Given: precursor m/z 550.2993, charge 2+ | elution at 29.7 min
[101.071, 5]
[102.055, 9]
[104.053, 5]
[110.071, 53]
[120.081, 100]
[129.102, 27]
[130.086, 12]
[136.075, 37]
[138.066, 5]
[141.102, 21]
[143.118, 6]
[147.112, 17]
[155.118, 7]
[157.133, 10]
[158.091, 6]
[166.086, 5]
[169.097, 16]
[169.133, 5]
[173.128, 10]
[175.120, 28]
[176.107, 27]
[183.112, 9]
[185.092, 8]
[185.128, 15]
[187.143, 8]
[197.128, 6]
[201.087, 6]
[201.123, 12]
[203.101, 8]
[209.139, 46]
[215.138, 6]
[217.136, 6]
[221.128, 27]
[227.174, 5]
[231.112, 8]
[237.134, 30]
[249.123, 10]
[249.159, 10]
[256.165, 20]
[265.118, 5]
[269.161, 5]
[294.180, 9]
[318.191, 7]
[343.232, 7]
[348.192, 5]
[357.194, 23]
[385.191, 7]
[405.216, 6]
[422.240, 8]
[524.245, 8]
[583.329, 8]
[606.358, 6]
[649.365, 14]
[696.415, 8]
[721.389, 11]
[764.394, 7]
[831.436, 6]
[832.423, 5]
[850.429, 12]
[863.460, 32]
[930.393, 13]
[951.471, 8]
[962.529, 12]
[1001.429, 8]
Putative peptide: HVVDIFVDR, very strong
PTMs: none | Chemical formula: C50H78N14O14 | Precursor mass error: +1.7 ppm | Share of listed intensity explained: 38% | Bond coverage: 5 of 8 | Measured neutral mass: 1098.584 Da | Residues whose order the peaks leave open: I5-D8
Fragment ions:
  120.081 imm. F
  110.071 imm. H
  209.139 a2
  863.460 y7
  237.134 b2
  175.120 y1
  649.365 y5
  962.529 y8
  764.394 y6
  318.191 b3-H2O
  158.091 y1-NH3
Likely interfering peptide: FTEDAIQFK, 2+, precursor 549.78. Ions: y1 147.112, b2 249.123, y2 294.180, y3 422.240, y5 606.358, y6 721.389, y7 850.429, y8 951.471

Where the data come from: Taxon: Arabidopsis thaliana. Sample conditions: material: anthers; time: flower stage 12-15; genotype: wild type; extract: anti-FLAG immunoprecipitation. Proteins were cut into peptides with trypsin. Fragmentation was carried out by HCD, with LTQ as the instrument.